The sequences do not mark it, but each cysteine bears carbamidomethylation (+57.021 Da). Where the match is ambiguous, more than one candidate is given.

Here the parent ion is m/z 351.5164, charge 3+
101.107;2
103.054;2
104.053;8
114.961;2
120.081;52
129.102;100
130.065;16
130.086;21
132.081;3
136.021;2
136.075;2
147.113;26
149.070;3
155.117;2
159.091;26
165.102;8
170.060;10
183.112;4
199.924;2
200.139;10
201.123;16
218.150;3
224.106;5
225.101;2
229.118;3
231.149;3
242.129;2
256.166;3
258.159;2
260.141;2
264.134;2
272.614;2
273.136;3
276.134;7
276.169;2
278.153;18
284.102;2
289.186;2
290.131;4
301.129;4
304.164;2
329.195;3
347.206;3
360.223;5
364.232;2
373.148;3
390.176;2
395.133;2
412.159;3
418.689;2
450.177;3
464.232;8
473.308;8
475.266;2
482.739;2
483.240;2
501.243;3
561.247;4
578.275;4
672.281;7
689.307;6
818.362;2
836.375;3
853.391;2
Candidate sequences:
  AKFQNWMK	99%
PTMs: none
Monoisotopic mass: 1051.5273 Da
Error: +0.0 ppm
Bonds covered: 6 of 7
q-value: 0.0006
Protein: Cell growth-regulating nucleolar protein (LYAR, Q9NX58)
Residues: 112-119
Species: Homo sapiens
Order taken from the database: A1-K2
Assigned peaks:
101.107;2 [imm K]
103.054;2 [?]
104.053;8 [imm M]
114.961;2 [?]
120.081;52 [imm F]
129.102;100 [y1-H2O]
130.065;16 [?]
130.086;21 [y1-NH3]
132.081;3 [?]
136.021;2 [?]
136.075;2 [?]
147.113;26 [y1]
149.070;3 [?]
155.117;2 [?]
159.091;26 [imm W]
165.102;8 [b3-H2O²⁺]
170.060;10 [?]
183.112;4 [b2-NH3]
199.924;2 [?]
200.139;10 [b2]
201.123;16 [?]
218.150;3 [?]
224.106;5 [y3-NH3²⁺]
225.101;2 [?]
229.118;3 [?]
231.149;3 [?]
242.129;2 [?]
256.166;3 [?]
258.159;2 [?]
260.141;2 [y2-H2O]
264.134;2 [?]
272.614;2 [?]
273.136;3 [internal-NW-CO]
276.134;7 [internal-FQ]
276.169;2 [internal-KF]
278.153;18 [y2]
284.102;2 [?]
289.186;2 [?]
290.131;4 [?]
301.129;4 [internal-NW]
304.164;2 [?]
329.195;3 [b3-H2O]
347.206;3 [b3]
360.223;5 [?]
364.232;2 [?]
373.148;3 [?]
390.176;2 [internal-FQN]
395.133;2 [?]
412.159;3 [?]
418.689;2 [y6-NH3²⁺]
450.177;3 [?]
464.232;8 [y3]
473.308;8 [?]
475.266;2 [b4]
482.739;2 [y7-NH3²⁺]
483.240;2 [y7-NH3²⁺+i]
501.243;3 [?]
561.247;4 [y4-NH3]
578.275;4 [y4]
672.281;7 [?]
689.307;6 [y5-NH3]
818.362;2 [?]
836.375;3 [y6-NH3]
853.391;2 [?]

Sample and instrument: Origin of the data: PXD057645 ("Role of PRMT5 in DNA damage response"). Material from Homo sapiens was analysed. Protease for the digest: trypsin. Spectra were acquired by HCD fragmentation; the instrument was Orbitrap Exploris 240.